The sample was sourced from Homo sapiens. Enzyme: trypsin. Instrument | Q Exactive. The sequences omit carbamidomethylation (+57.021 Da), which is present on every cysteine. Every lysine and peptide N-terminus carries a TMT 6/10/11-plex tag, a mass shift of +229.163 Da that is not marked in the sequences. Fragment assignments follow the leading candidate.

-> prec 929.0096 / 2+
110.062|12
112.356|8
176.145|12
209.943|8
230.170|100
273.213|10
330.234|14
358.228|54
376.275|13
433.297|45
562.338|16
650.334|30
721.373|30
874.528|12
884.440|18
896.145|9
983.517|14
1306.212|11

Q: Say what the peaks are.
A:
  230.170 whole tag
  330.234 a1
  358.228 b1
  376.275 y1
  433.297 y2
  562.338 y3
  650.334 b3
  721.373 b4
  874.528 y6
  884.440 b5
  983.517 b6

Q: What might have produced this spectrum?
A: QYEAYVQALEGK, probability 99%